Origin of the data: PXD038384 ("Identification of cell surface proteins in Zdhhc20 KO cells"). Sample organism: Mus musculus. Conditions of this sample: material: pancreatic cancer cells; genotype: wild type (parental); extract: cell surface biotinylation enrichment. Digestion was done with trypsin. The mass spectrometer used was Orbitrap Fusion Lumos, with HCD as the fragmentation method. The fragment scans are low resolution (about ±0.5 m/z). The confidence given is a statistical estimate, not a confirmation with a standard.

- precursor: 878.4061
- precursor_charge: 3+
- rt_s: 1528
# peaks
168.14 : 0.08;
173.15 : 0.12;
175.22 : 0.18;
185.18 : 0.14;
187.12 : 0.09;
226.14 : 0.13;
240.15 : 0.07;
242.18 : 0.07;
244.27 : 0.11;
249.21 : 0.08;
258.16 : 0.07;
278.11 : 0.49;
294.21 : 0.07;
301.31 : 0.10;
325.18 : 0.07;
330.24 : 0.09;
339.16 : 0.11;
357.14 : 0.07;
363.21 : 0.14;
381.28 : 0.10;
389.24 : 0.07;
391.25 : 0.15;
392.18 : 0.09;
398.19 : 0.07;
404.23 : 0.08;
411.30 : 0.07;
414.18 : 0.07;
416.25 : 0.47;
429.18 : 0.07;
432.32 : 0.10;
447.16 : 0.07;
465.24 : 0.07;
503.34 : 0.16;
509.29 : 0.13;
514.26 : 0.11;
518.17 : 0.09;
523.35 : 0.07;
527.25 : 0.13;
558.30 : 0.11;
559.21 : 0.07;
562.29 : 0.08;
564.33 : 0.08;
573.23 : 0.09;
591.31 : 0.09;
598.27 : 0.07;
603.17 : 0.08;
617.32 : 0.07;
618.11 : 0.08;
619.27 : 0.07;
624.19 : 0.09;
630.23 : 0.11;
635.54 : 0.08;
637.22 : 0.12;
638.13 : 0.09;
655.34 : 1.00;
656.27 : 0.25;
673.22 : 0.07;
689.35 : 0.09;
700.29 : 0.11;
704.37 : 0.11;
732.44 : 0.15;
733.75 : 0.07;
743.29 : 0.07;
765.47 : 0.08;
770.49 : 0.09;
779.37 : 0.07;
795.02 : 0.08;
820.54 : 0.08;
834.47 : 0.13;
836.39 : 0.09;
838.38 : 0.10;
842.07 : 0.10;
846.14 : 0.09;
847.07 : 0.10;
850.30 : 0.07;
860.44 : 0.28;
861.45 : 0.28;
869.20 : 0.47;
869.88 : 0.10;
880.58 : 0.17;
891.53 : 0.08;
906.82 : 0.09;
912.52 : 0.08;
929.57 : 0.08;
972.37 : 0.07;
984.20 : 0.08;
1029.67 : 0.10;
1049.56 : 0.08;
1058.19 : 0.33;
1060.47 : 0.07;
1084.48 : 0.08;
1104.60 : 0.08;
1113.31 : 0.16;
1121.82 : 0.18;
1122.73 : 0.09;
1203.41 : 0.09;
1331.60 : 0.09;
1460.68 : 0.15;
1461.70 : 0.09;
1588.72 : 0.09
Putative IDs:
1. GGYLQGNMSGRLPSMGDQEPPGQEK	very high, 99%
Calculated monoisotopic mass: 2632.2010 Da
Bonds covered: 13 of 24
Organism: Mus musculus
Ion assignments: y6 655.34, b3 278.11, y20++ 1058.19, b17++ 861.45, y6 isotope 656.27, b4 391.25, a4 363.21, y5 558.30, y9++ 514.26, y13++ 700.29, y19++ or b20-H2O++ 1029.67, b16-H2O 1588.72, y17++ 906.82, b13 1331.60, y10 1084.48, b11-NH3 1104.60, b16-H2O++ 795.02, y8 912.52, b12++ 618.11, y3 404.23, y18++ 972.37, y2-H2O 258.16, b7-NH3 673.22